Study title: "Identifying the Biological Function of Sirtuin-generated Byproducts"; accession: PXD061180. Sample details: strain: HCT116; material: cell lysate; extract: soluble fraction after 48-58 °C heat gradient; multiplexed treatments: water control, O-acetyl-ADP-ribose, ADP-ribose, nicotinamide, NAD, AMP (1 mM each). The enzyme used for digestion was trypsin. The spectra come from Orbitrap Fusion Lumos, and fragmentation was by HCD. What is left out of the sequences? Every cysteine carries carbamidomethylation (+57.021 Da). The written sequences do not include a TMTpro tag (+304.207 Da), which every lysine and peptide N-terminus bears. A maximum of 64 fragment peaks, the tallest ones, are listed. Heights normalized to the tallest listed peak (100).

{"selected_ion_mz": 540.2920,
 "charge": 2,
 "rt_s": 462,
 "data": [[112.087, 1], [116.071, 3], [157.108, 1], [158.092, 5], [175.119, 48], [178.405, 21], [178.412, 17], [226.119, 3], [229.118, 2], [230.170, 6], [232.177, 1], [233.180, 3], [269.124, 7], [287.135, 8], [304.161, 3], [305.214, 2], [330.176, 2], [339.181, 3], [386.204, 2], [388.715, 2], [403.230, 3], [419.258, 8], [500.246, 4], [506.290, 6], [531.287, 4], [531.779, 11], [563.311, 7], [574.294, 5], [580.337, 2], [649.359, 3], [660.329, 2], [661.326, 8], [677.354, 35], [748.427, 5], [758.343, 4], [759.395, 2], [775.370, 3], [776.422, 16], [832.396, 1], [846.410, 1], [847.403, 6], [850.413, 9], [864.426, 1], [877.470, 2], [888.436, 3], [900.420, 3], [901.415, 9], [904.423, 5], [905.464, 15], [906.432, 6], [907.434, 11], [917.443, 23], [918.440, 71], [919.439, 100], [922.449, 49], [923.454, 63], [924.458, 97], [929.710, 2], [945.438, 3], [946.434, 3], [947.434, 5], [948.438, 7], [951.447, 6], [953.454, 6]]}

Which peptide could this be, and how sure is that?
* NSGNVER, 0.99

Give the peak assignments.
- 112.087: imm(R-NH3)
- 157.108: y1-H2O
- 158.092: y1-NH3
- 175.119: y1
- 287.135: y2-NH3
- 304.161: y2
- 305.214: tag ion
- 386.204: y3-NH3
- 403.230: y3
- 419.258: b1
- 500.246: y4-NH3
- 506.290: b2
- 531.287: precursor-H2O²⁺
- 531.779: precursor-NH3²⁺
- 563.311: b3
- 574.294: y5
- 649.359: a4
- 660.329: b4-NH3
- 661.326: y6
- 677.354: b4
- 748.427: a5
- 759.395: b5-NH3
- 776.422: b5
- 877.470: a6
- 888.436: b6-NH3
- 905.464: b6

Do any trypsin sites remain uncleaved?
No.

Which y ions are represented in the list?
y1, y2, y3, y5 and y6.

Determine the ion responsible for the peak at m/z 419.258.
Ion: b1. m/z: 419.258. Corresponds to the first residue (N), charge 1+.